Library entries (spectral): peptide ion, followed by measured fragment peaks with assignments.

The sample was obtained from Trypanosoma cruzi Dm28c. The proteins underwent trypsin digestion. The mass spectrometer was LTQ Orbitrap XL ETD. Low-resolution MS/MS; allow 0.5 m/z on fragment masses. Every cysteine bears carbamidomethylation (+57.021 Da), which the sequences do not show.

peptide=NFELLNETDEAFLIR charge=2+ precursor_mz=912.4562
391.13;46 <b3>, 401.23;45 <y3>, 504.34;24 <b4>, 548.40;45 <y4>,
617.31;25 <b5>, 619.50;30, 653.36;26, 692.26;30,
770.43;24, 771.51;36, 819.41;24, 822.12;29,
831.15;55, 837.04;999, 837.89;77, 843.38;33 <b7-NH3>,
848.39;26, 854.55;24, 855.68;28, 860.39;40 <b7>,
863.39;58 <y7>, 866.37;51, 868.59;24, 869.50;53,
870.46;28, 876.74;29, 916.72;27, 925.70;384,
926.55;24, 928.53;35, 955.82;25, 964.51;130 <y8>,
965.52;42 <y8 13C>, 975.25;300, 976.22;37, 977.66;25,
987.88;32, 1031.73;160, 1032.67;32, 1041.93;53,
1076.45;27, 1087.89;90, 1088.55;85, 1089.24;27,
1093.54;50 <y9>, 1094.54;27 <y9 13C>, 1106.20;46, 1128.45;26,
1129.39;24, 1144.88;29, 1207.43;194 <y10>, 1208.55;55 <y10 13C>,
1242.59;32, 1254.84;150, 1255.48;47, 1276.51;24 <b11>,
1320.62;58 <y11>, 1321.62;25 <y11 13C>, 1423.71;45 <b12>, 1424.63;24 <b12 13C>,
1433.77;32 <y12>, 1562.74;25 <y13>, 1649.75;47 <b14>, 1650.69;55 <b14 13C>
Probability correct: 0.90